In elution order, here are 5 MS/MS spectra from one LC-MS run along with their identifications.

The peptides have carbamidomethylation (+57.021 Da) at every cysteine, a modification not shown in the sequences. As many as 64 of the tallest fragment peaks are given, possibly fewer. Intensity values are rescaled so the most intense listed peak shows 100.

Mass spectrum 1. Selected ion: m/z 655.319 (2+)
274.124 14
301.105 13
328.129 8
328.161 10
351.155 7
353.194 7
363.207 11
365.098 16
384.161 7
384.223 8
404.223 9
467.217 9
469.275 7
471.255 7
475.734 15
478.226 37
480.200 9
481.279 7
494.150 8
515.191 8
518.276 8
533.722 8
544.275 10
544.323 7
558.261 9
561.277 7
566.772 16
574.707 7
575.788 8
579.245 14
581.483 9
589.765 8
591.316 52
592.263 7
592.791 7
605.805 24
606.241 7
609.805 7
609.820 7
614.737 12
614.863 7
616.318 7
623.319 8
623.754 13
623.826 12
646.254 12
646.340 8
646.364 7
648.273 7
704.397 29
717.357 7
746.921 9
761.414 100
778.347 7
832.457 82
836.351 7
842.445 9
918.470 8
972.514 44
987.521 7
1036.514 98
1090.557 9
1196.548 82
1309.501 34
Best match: ICGM[+15.9949]AGILDTSR, 99%
Peaks accounted for: 274.124 (b2); 365.098 (int(CGM[+15.9949])); 478.226 (y4); 589.765 (y11-H2O++); 591.316 (y5); 606.241 (b6); 623.319 (precursor-CH4SO++); 623.826 (precursor-CH4SO++ isotope); 704.397 (y6); 761.414 (y7); 832.457 (y8); 972.514 (y10-CH4SO); 1036.514 (y10); 1196.548 (y11)

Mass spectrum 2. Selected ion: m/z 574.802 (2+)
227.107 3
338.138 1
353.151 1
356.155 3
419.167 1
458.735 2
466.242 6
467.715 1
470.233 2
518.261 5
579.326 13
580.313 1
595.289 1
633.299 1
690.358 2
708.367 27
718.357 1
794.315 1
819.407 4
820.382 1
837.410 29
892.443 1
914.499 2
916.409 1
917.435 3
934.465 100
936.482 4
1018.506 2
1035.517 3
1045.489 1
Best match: ITPEELYQR, 99%
Peaks accounted for: 458.735 (y7-H2O++); 466.242 (y3); 518.261 (y8++); 579.326 (y4); 690.358 (y5-H2O); 708.367 (y5); 819.407 (y6-H2O); 820.382 (y6-NH3); 837.410 (y6); 917.435 (y7-NH3); 934.465 (y7); 1035.517 (y8)

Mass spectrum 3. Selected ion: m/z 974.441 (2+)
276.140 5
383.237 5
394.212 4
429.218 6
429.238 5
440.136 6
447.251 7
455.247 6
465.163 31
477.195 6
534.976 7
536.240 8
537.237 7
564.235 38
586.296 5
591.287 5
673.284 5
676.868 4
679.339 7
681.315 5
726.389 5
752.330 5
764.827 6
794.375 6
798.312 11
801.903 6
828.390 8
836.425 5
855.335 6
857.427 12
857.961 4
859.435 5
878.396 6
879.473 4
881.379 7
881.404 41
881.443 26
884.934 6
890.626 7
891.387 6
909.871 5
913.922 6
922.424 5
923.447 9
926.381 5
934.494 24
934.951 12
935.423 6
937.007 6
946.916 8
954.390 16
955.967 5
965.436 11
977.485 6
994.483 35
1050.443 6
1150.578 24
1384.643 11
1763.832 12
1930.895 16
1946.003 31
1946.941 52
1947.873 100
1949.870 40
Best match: DGEYVSM[+15.9949]GVISDGSYGAPK, 90%
Peaks accounted for: 465.163 (b4); 536.240 (a5); 564.235 (b5); 679.339 (y7); 794.375 (y8); 798.312 (b7); 855.335 (b8); 881.404 (y9); 954.390 (b9); 965.436 (precursor-H2O++); 994.483 (y10); 1150.578 (y12); 1384.643 (y14); 1947.873 (precursor)

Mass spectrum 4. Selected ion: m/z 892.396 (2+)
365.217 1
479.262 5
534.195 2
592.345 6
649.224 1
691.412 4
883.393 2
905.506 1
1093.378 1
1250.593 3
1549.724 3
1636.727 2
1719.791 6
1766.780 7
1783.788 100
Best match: M[+15.9949]SGGGQDDDDVVINAFK, 99%
Peaks accounted for: 365.217 (y3); 479.262 (y4); 534.195 (b6); 592.345 (y5); 649.224 (b7); 691.412 (y6); 883.393 (precursor-H2O++); 905.506 (y8); 1093.378 (b11); 1250.593 (y11); 1549.724 (y15); 1636.727 (y16); 1783.788 (precursor)

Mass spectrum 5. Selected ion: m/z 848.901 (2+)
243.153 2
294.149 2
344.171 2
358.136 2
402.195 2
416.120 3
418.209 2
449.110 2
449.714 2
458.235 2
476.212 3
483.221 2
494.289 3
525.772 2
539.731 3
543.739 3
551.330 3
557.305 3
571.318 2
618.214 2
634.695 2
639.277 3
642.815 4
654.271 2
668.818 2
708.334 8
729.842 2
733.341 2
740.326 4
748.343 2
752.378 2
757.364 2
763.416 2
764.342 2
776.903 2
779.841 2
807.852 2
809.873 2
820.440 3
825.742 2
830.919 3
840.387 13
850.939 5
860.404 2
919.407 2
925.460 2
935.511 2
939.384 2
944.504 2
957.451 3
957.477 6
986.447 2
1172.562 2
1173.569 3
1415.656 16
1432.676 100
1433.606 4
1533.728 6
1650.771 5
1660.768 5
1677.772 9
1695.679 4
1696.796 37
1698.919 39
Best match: YTPYNTSDNFFISK, 90%
Peaks accounted for: 476.212 (int(TPYN)); 639.277 (b5); 708.334 (y12-NH3++); 740.326 (b6); 840.387 (precursor-NH3++); 957.477 (y8); 1172.562 (y10); 1173.569 (y10 isotope); 1415.656 (y12-NH3); 1432.676 (y12); 1533.728 (y13); 1696.796 (precursor)

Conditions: Peptides were produced with trypsin as the protease. MS instrument: timsTOF Pro.